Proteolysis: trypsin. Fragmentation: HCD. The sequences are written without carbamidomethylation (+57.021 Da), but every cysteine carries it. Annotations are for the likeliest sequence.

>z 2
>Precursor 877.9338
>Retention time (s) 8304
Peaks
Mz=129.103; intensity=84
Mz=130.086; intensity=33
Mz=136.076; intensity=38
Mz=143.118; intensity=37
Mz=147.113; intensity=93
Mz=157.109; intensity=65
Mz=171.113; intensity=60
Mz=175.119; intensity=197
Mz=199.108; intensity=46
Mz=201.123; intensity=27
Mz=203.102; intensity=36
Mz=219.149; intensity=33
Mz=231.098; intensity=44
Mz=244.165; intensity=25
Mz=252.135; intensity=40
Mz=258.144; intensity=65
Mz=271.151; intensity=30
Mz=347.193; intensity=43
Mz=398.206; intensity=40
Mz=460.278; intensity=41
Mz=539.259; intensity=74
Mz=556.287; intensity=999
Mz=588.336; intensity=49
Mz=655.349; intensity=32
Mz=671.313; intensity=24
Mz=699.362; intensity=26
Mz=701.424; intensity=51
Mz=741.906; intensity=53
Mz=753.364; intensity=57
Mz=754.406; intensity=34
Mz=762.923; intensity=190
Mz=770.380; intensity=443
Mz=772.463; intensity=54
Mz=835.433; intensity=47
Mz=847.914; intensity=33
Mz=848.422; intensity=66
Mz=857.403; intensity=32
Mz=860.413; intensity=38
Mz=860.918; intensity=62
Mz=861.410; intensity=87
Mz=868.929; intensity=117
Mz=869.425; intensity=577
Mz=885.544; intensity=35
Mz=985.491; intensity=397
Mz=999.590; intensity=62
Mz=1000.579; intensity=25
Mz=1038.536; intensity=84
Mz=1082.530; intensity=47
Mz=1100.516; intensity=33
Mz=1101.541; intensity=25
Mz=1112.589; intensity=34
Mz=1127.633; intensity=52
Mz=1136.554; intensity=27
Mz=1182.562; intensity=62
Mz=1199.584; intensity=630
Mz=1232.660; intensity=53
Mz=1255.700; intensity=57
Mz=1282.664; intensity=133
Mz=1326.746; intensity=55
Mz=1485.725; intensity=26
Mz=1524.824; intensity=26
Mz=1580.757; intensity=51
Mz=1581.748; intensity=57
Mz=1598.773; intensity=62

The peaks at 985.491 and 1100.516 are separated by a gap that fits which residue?
The gap equals 115.025 and corresponds to aspartate (D), which has a residue mass of 115.027.

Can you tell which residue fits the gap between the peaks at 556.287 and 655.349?
A residue mass of 99.068, that of valine (V), matches the observed gap of 99.062.

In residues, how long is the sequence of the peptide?
14 residues long.

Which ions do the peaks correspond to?
136.08,Imm-Y
157.11,y1-H2O+
175.12,y1+
271.15,b2+
539.26,b5-NH3+
556.29,b5+
655.35,b6+
671.31,y5+
753.36,b7-NH3+
770.38,b7+
857.40,y6+
868.93,p-H2O++
869.43,p-NH3++
985.49,y7+
1100.52,y8+
1182.56,b10-NH3+
1199.58,b10+
1580.76,b13+
1581.75,y13-NH3+
1598.77,y13+

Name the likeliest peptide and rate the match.
RNGIDVDKWDYFAR, 0.99
Further peaks fit a co-eluting peptide: GISSQPFPELHCAALK (2+), giving y1+ 147.11, b2+ 171.11, b3+ 258.14, y6+ 699.36, y9+ 1038.54, y11+ 1282.66